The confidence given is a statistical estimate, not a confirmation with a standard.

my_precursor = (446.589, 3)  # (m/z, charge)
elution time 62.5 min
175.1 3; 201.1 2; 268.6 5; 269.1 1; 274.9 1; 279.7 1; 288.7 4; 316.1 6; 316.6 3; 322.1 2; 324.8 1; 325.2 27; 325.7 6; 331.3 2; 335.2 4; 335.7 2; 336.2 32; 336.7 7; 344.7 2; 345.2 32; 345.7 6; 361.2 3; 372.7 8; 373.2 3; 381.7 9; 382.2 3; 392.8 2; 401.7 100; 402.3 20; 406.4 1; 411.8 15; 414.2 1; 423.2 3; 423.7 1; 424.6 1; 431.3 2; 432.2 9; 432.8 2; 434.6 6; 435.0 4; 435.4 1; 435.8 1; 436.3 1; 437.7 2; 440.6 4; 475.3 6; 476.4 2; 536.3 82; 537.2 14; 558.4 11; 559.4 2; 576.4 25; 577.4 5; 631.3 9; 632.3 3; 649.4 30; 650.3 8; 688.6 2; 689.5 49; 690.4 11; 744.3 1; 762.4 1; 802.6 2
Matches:
1. [TMTpro]-AVTILSNC[Carbamidomethyl]R - confident, 99%
Calculated mass: 1336.7458 Da | Matched intensity: 79% | Bonds covered: 6 of 8 | Protein: O-methyltransferase, family 2 (KY5_6801, A0A291QJB7) | Location: 256-264 | Protein's organism: Streptomyces formicae | Precursor neutral mass: 1336.745 Da | Residues whose order the peaks leave open: A1-V2, S6-N7
Ion assignments: {"401.7": "b5^2+", "536.3": "y4", "689.5": "b4", "345.2": "b4^2+", "336.2": "b4-H2O^2+", "649.4": "y5", "325.2": "y5^2+", "576.4": "b3", "537.2": "y4 isotope", "690.4": "b4 isotope", "558.4": "b3-H2O", "631.3": "y5-H2O", "381.7": "y6^2+", "432.2": "y7^2+ or y3-NH3", "650.3": "y5 isotope", "372.7": "y6-H2O^2+", "475.3": "b2", "268.6": "y4^2+", "577.4": "b3 isotope", "335.2": "y2", "175.1": "y1", "802.6": "b5", "559.4": "b3-H2O isotope", "476.4": "b2 isotope"}

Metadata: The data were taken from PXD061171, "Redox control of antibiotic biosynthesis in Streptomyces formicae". organism=Streptomyces formicae. Sample details: material: whole-cell biomass; medium: SFM agar; time: 5 days growth. Cleavage enzyme: trypsin. Fragment spectra were generated by CID and measured on Orbitrap Eclipse. Fragment tolerance: 0.5 m/z.